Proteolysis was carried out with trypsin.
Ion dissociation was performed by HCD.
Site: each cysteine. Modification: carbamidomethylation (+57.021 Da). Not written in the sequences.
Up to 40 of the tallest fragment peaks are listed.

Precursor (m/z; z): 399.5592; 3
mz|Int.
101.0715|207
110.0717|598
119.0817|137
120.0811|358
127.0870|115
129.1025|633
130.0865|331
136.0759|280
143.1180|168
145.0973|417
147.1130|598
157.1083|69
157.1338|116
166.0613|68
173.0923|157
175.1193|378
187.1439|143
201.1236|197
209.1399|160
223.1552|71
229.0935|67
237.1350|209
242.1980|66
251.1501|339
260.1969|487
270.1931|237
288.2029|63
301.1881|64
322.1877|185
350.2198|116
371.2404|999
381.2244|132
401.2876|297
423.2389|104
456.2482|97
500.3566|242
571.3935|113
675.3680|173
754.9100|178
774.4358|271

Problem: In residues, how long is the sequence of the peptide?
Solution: Residue count: 11.

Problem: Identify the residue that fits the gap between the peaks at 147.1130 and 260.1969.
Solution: A difference of 113.0839 is observed; it matches leucine or isoleucine (L/I), residue mass 113.0841.

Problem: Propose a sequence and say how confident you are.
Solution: TALHVTQADLK (prob. 99%)

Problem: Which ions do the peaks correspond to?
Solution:
ion	m/z
y1	147.1130
y2	260.1969
y6	675.3680
y7	774.4358
y8(2+)	456.2482
b2	173.0923
b4	423.2389
y1-H2O	129.1025
y1-NH3	130.0865
a2	145.0973
int(ALH)	322.1877
int(LHV)	350.2198
imm. Q	101.0715
imm. H	110.0717